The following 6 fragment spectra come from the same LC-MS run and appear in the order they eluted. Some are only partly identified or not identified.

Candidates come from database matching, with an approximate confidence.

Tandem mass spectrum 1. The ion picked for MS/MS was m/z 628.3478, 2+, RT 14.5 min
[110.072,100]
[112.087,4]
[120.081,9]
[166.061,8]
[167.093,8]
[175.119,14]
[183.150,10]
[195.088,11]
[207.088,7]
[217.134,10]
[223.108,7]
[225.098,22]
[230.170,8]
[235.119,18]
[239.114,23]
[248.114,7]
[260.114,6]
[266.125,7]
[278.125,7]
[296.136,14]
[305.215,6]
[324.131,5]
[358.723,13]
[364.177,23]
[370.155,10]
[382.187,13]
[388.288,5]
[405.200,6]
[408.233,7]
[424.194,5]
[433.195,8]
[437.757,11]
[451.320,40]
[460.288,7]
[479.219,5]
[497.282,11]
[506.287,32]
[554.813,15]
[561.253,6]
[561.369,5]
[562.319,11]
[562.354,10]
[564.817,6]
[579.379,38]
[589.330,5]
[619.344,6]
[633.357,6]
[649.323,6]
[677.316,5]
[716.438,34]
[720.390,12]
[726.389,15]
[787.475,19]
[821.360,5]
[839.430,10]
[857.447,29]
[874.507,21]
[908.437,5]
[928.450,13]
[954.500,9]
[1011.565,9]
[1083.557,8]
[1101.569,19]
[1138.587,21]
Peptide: FPHSAHQK(tmtpro)
Probability: 99%
Mods: a TMTpro tag on K8
Share of listed intensity explained: 60%
Bond coverage: 7 of 7
Source protein: Large ribosomal subunit protein eL14 (RPL14, P50914)
Stretches of unproven order: none
Fragment annotation: Imm-H (110.072), Imm-F (120.081), internal-HS-H2O (207.088), a2 (217.134), internal-HS (225.098), internal-PH (235.119), internal-HQ (266.125), internal-HSA-H2O (278.125), internal-HSA (296.136), tag ion (305.215), b3-H2O (364.177), b3 (382.187), internal-SAHQ (424.194), internal-HSAH (433.195), y5++ (437.757), y1 (451.320), y6-H2O++ (497.282), y6++ (506.287), y7++ (554.813), y2-H2O (561.369), y2-NH3 (562.354), y2 (579.379), p-H2O++ (619.344), a6 (649.323), b6 (677.316), y3 (716.438), y4 (787.475), y5 (874.507), y6 (1011.565)

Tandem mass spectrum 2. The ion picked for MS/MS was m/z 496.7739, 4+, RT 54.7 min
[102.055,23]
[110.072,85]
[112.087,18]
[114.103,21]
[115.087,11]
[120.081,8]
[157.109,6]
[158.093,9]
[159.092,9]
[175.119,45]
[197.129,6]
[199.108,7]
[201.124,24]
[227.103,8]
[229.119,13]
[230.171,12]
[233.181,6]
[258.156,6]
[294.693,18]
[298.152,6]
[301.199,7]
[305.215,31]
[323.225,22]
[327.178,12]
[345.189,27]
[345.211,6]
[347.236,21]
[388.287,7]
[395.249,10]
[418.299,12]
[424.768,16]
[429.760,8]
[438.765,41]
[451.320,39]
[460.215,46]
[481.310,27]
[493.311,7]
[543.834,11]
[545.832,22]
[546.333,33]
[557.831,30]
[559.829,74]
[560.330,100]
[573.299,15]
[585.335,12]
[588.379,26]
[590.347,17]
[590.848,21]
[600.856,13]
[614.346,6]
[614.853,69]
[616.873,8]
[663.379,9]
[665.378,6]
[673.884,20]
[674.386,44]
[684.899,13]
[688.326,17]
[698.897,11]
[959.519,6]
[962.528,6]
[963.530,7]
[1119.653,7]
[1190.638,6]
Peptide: (tmtpro)-RTVQSLEIDLDSM(ox)R isolated at M+1
Probability: 30%
Fragment annotation: Imm-E (102.055), Imm-R-NH3 (112.087), y1-H2O (157.109), y1-NH3 (158.093), y1 (175.119), y2-CH4SO (258.156), tag ion (305.215), y3-CH4SO (345.189), b4++ (395.249), b5-H2O++ (429.760), b5++ (438.765), y4-CH4SO (460.215), b7++ (559.829), b7++ isotope (560.330), y5-CH4SO (573.299), b9-NH3++ (665.378), b9++ (673.884), b9++ isotope (674.386), y6-CH4SO (688.326)

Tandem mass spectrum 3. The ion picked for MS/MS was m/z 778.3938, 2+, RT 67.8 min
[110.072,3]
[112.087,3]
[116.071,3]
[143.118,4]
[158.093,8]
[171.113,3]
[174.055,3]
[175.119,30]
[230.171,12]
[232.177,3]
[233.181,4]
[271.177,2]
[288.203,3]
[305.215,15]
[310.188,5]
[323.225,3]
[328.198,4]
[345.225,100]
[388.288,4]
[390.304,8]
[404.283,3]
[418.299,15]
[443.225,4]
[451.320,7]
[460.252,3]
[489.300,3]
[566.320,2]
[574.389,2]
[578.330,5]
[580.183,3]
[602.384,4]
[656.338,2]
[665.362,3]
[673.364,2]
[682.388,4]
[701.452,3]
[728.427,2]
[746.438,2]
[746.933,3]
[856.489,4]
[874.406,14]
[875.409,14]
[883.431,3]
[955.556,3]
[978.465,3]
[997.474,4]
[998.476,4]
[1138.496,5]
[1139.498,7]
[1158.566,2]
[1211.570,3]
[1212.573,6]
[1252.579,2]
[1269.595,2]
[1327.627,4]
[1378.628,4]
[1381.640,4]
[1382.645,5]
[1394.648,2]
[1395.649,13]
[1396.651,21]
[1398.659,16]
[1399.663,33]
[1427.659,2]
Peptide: (tmtpro)-IC(cam)SW(diox)NVDGLR
Probability: 90%
Mods: a TMTpro tag on the N-terminus, carbamidomethylation on C2 and dioxidation on W4
Share of listed intensity explained: 56%
Bond coverage: 9 of 9
Source protein: DNA repair nuclease/redox regulator APEX1 (APEX1, P27695)
Stretches of unproven order: none
Fragment annotation: Imm-R-NH3 (112.087), internal-GL-CO (143.118), y1-NH3 (158.093), internal-GL (171.113), y1 (175.119), y2-NH3 (271.177), y2 (288.203), tag ion (305.215), y3-NH3 (328.198), y3 (345.225), a1 (390.304), b1 (418.299), y4-NH3 (443.225), y4 (460.252), b2 (578.330), internal-C(cam)SW(diox)N (580.183), y6-NH3 (656.338), b3 (665.362), y6 (673.364), y7-NH3 (874.406), y7-NH3 isotope (875.409), b4 (883.431), y8 (978.465), b5 (997.474), b5 isotope (998.476), y9 (1138.496), b7 (1211.570)

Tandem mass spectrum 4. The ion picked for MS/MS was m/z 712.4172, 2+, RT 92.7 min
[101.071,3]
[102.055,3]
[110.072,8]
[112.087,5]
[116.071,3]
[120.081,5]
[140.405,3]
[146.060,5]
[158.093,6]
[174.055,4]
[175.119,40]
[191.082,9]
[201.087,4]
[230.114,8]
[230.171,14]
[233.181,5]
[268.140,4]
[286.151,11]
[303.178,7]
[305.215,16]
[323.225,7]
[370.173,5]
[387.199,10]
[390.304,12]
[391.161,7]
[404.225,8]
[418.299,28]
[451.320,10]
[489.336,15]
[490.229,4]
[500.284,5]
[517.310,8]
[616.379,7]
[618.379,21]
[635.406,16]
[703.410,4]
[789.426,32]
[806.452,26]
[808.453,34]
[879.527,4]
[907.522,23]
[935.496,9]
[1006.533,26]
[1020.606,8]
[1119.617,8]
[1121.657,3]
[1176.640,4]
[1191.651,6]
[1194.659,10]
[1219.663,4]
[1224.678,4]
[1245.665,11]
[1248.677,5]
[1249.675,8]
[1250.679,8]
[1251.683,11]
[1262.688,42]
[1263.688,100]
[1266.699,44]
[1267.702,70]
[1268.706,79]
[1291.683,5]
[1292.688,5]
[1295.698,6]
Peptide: (tmtpro)-LAEW(kyn)VLTQR
Probability: 90%
Mods: a TMTpro tag on the N-terminus and oxidation to kynurenine on W4
Share of listed intensity explained: 42%
Bond coverage: 8 of 8
Source protein: Pogo transposable element with ZNF domain (POGZ, Q7Z3K3)
Stretches of unproven order: none
Fragment annotation: Imm-Q (101.071), Imm-E (102.055), Imm-R-NH3 (112.087), y1-NH3 (158.093), y1 (175.119), y2-NH3 (286.151), y2 (303.178), tag ion (305.215), y3-NH3 (387.199), a1 (390.304), internal-AEW(kyn) (391.161), y3 (404.225), b1 (418.299), b2 (489.336), internal-AEW(kyn)V (490.229), y4-NH3 (500.284), y4 (517.310), y5 (616.379), b3 (618.379), p-H2O++ (703.410), y6-NH3 (789.426), y6 (806.452), b4 (808.453), a5 (879.527), b5 (907.522), y7 (935.496), y8 (1006.533), b6 (1020.606), b7 (1121.657)

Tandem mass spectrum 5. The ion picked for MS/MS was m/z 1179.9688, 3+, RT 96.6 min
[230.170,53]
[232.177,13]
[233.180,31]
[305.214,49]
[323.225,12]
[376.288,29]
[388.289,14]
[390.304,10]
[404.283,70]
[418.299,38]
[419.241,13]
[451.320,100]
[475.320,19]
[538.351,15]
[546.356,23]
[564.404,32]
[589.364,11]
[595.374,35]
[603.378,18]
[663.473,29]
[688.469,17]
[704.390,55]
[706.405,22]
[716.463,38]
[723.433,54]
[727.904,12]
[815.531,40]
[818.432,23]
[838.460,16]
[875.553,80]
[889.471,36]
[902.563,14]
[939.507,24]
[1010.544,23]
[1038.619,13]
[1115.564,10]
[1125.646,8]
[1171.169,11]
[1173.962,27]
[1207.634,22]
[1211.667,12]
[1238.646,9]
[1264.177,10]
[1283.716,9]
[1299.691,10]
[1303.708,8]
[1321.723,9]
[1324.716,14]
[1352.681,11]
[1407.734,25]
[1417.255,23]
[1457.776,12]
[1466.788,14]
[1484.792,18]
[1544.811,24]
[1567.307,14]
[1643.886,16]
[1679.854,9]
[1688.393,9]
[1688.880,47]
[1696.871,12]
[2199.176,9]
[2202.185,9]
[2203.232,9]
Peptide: (tmtpro)-VANDNAPEHALRPGFLSTFALATDQGSK(tmtpro) isolated at M+2
Probability: 99%
Mods: a TMTpro tag on the N-terminus and a TMTpro tag on K28
Share of listed intensity explained: 40%
Bond coverage: 14 of 27
Source protein: Ragulator complex protein LAMTOR3 (LAMTOR3, Q9UHA4)
Stretches of unproven order: P7-E8, H9-L21
Fragment annotation: tag ion (305.214), a1 (376.288), b1 (404.283), y1 (451.320), b2 (475.320), y2 (538.351), b3 (589.364), y3 (595.374), b4 (704.390), y4-NH3 (706.405), y4 (723.433), b5 (818.432), y5 (838.460), b6 (889.471), y6 (939.507), y7 (1010.544), b8 (1115.564), y10-NH3 (1324.716)

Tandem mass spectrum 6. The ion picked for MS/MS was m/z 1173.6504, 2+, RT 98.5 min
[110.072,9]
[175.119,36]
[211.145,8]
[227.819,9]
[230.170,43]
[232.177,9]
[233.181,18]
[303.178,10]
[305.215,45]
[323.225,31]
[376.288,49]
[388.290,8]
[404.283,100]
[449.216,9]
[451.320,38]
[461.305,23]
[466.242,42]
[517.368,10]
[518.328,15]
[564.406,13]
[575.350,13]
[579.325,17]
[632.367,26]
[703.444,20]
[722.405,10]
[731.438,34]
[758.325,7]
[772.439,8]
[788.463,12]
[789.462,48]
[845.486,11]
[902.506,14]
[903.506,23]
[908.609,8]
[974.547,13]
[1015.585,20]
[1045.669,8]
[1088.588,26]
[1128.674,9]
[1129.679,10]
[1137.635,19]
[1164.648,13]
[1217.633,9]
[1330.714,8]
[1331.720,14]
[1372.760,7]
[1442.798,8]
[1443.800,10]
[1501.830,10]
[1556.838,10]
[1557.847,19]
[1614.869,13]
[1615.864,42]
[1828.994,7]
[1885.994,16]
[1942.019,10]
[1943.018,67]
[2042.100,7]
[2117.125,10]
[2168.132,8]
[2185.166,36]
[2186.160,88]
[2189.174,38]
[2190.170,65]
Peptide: (tmtpro)-VGGGGVGGGLLENANPLIYQR isolated at M+1
Probability: 99%
Mods: a TMTpro tag on the N-terminus
Share of listed intensity explained: 63%
Bond coverage: 19 of 20
Source protein: Cytosolic iron-sulfur assembly component 2B (CIAO2B, Q9Y3D0)
Stretches of unproven order: P16-L17
Fragment annotation: y1 (175.119), internal-PL (211.145), y2 (303.178), tag ion (305.215), a1 (376.288), b1 (404.283), y3-NH3 (449.216), b2 (461.305), y3 (466.242), b3 (518.328), b4 (575.350), y4 (579.325), b5 (632.367), a6 (703.444), y12++ (722.405), b6 (731.438), y6-NH3 (772.439), b7 (788.463), y6 (789.462), b8 (845.486), b9 (902.506), y7 (903.506), y8 (974.547), b10 (1015.585), y9 (1088.588), b11 (1128.674), b11 isotope (1129.679), p-NH3++ (1164.648), y10 (1217.633), y11 (1330.714), y11 isotope (1331.720), b14 (1442.798), y12 (1443.800), b15 (1556.838), y14 (1557.847), y15 (1614.869), y15 isotope (1615.864), y20 (1942.019), y20 isotope (1943.018)

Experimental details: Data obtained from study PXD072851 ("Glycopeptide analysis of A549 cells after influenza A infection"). The sample was digested using trypsin. Fragmentation was done with HCD.